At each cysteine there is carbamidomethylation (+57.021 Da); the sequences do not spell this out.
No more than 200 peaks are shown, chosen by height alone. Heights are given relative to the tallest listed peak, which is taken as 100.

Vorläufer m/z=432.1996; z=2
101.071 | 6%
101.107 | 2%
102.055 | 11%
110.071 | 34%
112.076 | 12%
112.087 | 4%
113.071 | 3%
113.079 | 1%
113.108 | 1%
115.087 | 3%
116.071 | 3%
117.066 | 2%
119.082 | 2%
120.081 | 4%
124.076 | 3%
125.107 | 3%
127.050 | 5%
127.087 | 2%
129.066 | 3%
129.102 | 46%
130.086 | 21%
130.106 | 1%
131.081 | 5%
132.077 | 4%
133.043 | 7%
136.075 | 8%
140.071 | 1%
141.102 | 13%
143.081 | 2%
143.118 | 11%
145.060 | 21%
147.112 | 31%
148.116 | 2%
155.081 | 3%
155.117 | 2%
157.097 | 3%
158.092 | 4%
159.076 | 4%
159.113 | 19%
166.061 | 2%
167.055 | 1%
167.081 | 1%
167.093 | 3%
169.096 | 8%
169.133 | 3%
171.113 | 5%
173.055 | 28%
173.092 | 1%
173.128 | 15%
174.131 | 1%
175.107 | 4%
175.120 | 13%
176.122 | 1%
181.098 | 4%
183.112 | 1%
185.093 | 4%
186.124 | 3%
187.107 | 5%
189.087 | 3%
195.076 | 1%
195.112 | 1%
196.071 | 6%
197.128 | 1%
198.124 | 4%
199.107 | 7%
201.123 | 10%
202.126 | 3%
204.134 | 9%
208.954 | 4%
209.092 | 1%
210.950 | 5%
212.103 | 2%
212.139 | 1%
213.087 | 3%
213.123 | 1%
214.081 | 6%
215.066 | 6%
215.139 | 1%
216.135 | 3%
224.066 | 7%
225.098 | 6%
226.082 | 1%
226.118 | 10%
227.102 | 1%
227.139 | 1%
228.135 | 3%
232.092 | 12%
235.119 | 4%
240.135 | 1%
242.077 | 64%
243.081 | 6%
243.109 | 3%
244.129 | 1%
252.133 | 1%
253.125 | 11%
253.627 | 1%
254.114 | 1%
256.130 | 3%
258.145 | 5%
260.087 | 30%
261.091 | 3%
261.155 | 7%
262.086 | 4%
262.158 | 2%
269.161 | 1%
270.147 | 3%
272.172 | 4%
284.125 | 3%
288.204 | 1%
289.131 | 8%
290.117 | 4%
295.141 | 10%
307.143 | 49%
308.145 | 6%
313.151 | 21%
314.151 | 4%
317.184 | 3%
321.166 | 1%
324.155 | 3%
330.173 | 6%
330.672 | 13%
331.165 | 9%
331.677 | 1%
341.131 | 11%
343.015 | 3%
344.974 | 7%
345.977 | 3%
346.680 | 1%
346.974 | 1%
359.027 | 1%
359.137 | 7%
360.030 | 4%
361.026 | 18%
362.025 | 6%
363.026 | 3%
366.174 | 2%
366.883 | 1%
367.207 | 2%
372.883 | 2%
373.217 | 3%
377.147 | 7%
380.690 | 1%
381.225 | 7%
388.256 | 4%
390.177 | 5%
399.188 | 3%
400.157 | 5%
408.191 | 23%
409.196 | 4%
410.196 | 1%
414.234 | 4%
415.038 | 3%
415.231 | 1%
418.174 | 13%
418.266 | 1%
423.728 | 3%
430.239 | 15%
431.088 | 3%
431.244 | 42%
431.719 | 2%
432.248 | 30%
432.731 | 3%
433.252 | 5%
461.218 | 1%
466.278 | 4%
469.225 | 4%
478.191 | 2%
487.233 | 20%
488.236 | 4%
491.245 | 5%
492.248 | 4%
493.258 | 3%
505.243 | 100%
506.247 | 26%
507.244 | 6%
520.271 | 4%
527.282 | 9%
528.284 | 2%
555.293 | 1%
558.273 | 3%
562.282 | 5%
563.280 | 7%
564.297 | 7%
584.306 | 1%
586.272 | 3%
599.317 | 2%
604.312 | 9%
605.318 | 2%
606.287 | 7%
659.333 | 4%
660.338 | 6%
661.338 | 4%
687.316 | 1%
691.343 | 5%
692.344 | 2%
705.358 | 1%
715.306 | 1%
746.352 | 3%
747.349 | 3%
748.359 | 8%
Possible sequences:
* N(deam)GSVPTCK | 0.99
PTMs: deamidation on N1; Monoisotopic mass: 862.3855 Da; Explained intensity: 46%; Backbone bonds with an ion: 7 of 7; Precursor neutral mass: 862.385 Da; Order not fixed by the main ion series: none
Interpreted peaks: 147.112: y1, 307.143: y2, 408.191: y3, 505.243: y4, 253.125: y4^2+, 604.312: y5, 691.343: y6, 748.359: y7, 173.055: b2, 260.087: b3, 129.102: y1-H2O, 130.086: y1-NH3, 289.131: y2-H2O, 290.117: y2-NH3, 390.177: y3-H2O, 487.233: y4-H2O, 366.174: y7-NH3^2+, 242.077: b3-H2O, 145.060: a2, 232.092: a3, 159.113: internal-SV-CO, 169.096: internal-SV-H2O, 169.133: internal-VP-CO, 171.113: internal-PT-CO, 181.098: internal-PT-H2O, 187.107: internal-SV, 197.128: internal-VP, 199.107: internal-PT, 226.118: internal-GSV-H2O, 244.129: internal-GSV, 262.086: internal-TC, 359.137: internal-PTC, 101.107: imm. K, 133.043: imm. C(cam), 130.106: y1-H2O isotope, 148.116: y1 isotope, 243.081: b3-H2O isotope, 253.627: y4^2+ isotope, 261.091: b3 isotope, 308.145: y2 isotope, 409.196: y3 isotope, 410.196: y3 2nd isotope, 488.236: y4-H2O isotope, 506.247: y4 isotope, 605.318: y5 isotope, 692.344: y6 isotope

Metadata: Taxonomy: Homo sapiens. Tandem mass spectra were obtained by HCD.